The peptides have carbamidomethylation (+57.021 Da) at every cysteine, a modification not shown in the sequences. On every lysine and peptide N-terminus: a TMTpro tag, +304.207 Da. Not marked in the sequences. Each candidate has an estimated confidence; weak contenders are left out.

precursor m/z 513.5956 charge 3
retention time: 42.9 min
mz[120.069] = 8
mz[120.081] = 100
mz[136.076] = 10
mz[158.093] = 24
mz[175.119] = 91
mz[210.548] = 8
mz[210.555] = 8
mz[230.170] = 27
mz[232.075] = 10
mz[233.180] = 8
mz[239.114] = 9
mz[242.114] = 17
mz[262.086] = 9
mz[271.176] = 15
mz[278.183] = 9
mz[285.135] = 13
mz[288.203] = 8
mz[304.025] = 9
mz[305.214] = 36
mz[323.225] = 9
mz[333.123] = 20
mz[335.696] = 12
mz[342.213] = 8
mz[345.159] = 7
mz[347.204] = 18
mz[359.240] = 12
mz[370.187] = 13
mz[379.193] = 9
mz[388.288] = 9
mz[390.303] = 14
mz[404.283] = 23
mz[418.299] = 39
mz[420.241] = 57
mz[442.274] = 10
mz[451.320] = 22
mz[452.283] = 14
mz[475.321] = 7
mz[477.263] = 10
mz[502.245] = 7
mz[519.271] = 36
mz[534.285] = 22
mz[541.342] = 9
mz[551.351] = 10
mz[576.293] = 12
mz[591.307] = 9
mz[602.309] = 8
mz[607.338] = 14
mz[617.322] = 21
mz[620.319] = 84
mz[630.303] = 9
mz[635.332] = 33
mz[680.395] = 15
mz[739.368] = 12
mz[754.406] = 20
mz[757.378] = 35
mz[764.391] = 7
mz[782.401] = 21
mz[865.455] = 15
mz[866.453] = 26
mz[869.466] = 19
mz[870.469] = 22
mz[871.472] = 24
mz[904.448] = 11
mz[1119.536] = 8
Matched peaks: 175.119 (y1 +R) | 288.203 (y2 +L) | 359.240 (y3 +A) | 519.271 (y4 +C) | 620.319 (y5 +T) | 757.378 (y6 +H) | 379.193 (y6^2) | 904.448 (y7 +F) | 1119.536 (y10 +GGT) | 420.241 (b1 +N[+0.9840]) | 477.263 (b2 +G) | 534.285 (b3 +G) | 635.332 (b4 +T) | 782.401 (b5 +F) | 158.093 (y1-17) | 271.176 (y2-17) | 342.213 (y3-17) | 502.245 (y4-17) | 602.309 (y5-18) | 739.368 (y6-18) | 370.187 (y6-18^2) | 617.322 (b4-18) | 764.391 (b5-18) | 607.338 (a4) | 754.406 (a5) | 232.075 (internal CA) | 239.114 (internal HT) | 262.086 (internal TC) | 285.135 (internal FH) | 333.123 (internal TCA) | 345.159 (internal CAL) | 120.081 (imm(F)) | 305.214 (cleaved tag)
Peptide: N[+0.9840]GGTFHTCALR (99%)
Modifications: deamidation on N1 | Molecular formula: C59[13C]7H104N18[15N]2O20S | Theoretical neutral mass: 1537.7632 Da | Share of listed intensity explained: 64% | Backbone bonds with an ion: 10 of 10 | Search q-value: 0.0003 | Protein: NADPH-dependent 3-keto-steroid reductase Hsd3b5 (Hsd3b5, P27364) | Taxon: Rattus norvegicus | Measured neutral mass: 1537.765 Da | Stretches of unproven order: none

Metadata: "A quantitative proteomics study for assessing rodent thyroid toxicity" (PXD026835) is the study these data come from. Organism(s): Rattus norvegicus. Sample details: strain: Wistar (RjHan:WI), male; material: liver; fraction: 1. Cleaved with trypsin. Acquisition: HCD on Q Exactive HF.